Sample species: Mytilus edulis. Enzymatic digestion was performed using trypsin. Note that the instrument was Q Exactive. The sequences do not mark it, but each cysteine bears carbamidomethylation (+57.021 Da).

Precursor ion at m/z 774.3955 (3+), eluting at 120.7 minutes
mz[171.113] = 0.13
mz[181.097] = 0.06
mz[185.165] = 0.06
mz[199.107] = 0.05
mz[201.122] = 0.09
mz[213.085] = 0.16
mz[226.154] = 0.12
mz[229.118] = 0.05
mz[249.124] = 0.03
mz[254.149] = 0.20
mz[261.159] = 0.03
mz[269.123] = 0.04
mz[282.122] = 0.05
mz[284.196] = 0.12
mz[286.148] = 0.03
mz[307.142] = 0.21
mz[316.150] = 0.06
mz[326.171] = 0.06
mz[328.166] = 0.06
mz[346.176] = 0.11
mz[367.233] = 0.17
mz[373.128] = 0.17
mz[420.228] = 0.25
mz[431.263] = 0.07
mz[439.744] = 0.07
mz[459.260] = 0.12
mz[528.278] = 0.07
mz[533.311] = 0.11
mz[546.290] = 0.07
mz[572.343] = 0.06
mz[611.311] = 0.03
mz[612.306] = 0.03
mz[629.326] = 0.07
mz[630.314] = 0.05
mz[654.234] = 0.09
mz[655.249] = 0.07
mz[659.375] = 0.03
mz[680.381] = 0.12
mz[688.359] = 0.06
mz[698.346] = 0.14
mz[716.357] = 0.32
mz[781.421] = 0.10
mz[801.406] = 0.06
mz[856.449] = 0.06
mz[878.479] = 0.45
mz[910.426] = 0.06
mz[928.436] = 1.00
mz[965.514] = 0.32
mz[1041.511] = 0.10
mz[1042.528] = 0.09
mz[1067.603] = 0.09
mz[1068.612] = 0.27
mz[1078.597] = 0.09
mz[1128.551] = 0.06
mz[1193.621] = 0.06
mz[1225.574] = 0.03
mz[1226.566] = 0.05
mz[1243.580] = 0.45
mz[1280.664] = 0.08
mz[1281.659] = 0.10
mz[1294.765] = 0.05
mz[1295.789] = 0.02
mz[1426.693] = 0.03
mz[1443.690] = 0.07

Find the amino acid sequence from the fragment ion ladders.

The neutral mass calculated from the precursor m/z 774.3955 and charge 3+ is 2320.165 Da.

For the y series, read from the C-terminus and start from water plus a proton (19.018):
y2 307.142: +288.124 = possibly C(+57.02) + K (order not shown)
y3 420.228: +113.086 = L/I
y4 533.311: +113.083 = L/I
y5 680.381: +147.070 = F
y6 781.421: +101.040 = T
y7 878.479: +97.058 = P
y8 965.514: +87.035 = S
y9 1078.597: +113.083 = L/I
y10 1193.621: +115.024 = D
y11 1280.664: +87.043 = S
Last y ion to whole peptide (MH+): 1040.51 = an unread stretch

b series, N-terminal end first, starting from the mass of a proton (1.007):
b2 286.148: +285.141 = possibly E + R, or V + W (order not shown)
b4 528.278: +242.130 = possibly E + L/I, or K + N (order not shown)
b5 629.326: +101.048 = T
b6 716.357: +87.031 = S
b8 928.436: +212.079 = possibly D + P (order not shown)
b9 1041.511: +113.075 = L/I
b10 1128.551: +87.040 = S
b11 1243.580: +115.029 = D
b13 1443.690: +200.110 = possibly L/I + S, or T + V (order not shown)

So far the sequence reads {285.141}{242.130}TS{212.079}LSDLSPTFLL{288.124}, with masses in place of the unread parts. Each L may be isoleucine.

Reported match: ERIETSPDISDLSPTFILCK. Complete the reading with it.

Gap 285.141 -> ER (285.144)
Gap 242.130 -> IE (242.127)
Gap 212.079 -> PD (212.080)
Gap 288.124 -> C[+57.0215]K (288.126)
Its calculated mass is 2320.162 Da, and the precursor gives 2320.165.

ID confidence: 0.99
Marked peaks:
  307.142 y2
  420.228 y3
  533.311 y4
  680.381 y5
  781.421 y6
  878.479 y7
  439.744 y7^2
  965.514 y8
  1078.597 y9
  1193.621 y10
  1280.664 y11
  286.148 b2
  528.278 b4
  629.326 b5
  716.357 b6
  928.436 b8
  1041.511 b9
  1128.551 b10
  1243.580 b11
  1443.690 b13
  269.123 b2-NH3
  611.311 b5-H2O
  698.346 b6-H2O
  910.426 b8-H2O
  1225.574 b11-H2O
  688.359 a6
  171.113 internal-PT-CO
  181.097 internal-PT-H2O
  199.107 internal-PT
  201.122 internal-IS
  213.085 internal-PD
  229.118 internal-DI
  249.124 internal-TF
  261.159 internal-FI
  316.150 internal-DIS
  326.171 internal-PDI
  328.166 internal-PTF-H2O
  346.176 internal-PTF
  459.260 internal-PTFI
  572.343 internal-PTFIL
  1281.659 y11 iso1